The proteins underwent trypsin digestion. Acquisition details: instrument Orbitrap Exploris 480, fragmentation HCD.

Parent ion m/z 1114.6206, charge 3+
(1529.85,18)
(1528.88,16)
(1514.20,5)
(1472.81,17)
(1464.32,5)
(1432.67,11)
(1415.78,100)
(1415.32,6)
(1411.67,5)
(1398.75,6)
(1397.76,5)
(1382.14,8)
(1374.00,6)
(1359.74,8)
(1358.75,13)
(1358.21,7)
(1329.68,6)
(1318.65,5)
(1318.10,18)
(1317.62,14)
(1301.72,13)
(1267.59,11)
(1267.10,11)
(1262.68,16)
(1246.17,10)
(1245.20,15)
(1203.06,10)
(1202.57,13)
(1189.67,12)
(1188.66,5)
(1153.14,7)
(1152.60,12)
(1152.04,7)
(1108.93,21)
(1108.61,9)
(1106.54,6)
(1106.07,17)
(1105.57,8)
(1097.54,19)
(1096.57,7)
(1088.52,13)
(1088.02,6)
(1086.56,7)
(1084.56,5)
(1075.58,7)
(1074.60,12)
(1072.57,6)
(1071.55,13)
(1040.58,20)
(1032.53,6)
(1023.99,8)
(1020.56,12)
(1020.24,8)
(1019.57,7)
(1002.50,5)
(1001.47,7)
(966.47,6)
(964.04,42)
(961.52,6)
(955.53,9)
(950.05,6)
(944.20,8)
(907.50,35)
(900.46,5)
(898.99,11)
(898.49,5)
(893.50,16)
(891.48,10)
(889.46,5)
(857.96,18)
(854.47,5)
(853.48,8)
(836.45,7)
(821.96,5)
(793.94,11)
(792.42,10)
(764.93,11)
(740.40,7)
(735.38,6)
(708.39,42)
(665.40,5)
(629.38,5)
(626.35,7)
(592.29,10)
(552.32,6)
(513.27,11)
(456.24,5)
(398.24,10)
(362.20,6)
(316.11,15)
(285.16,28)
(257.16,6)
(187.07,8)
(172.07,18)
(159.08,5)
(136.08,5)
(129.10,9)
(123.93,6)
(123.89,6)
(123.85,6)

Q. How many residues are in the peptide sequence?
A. Residues: 31.

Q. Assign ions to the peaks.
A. 129.10: y1-H2O; 159.08: EG-CO internal; 172.07: b2; 187.07: EG internal; 257.16: a3; 285.16: b3; 362.20: y3; 398.24: b4; 456.24: NILD internal; 513.27: b5; 552.32: PINQV internal; 592.29: y5; 626.35: b6; 665.40: PINQVI internal; 708.39: y13 2+; 740.40: b7; 764.93: y14 2+; 792.42: y7; 793.94: b15 2+; 836.45: b8-NH3; 853.48: b8; 857.96: b16 2+; 891.48: y8; 898.49: b17-H2O 2+; 898.99: b17-NH3 2+; 907.50: b17 2+; 955.53: b18-NH3 2+; 964.04: b18 2+; 1019.57: y9; 1040.58: y19 2+; 1108.61: precursor-H2O 3+; 1108.93: precursor-NH3 3+; 1153.14: b22-H2O 2+; 1189.67: y11; 1245.20: y23 2+; 1262.68: b12; 1301.72: y24 2+; 1358.75: y25 2+; 1359.74: b13; 1397.76: y13-H2O; 1398.75: y13-NH3; 1415.78: y13; 1472.81: b14

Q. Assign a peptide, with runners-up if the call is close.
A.
1) GNILDLNLGKSHPINQVIPEGLKVTVTENTK (0.99)

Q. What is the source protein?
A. Large ribosomal subunit protein uL6 (rplF, B2UQM5), residues 100 to 130.

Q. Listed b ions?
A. b2, b3, b4, b5, b6, b7, b8, b12, b13, b14, b15, b16, b17 and b18.

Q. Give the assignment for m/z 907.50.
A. The peak at m/z 907.50 belongs to b17 2+, i.e. the first 17 residues (GNILDLNLGKSHPINQV), charge 2+.

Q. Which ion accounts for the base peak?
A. For m/z 1415.78, the assignment is y13: the last 13 residues (PEGLKVTVTENTK), charge 1+.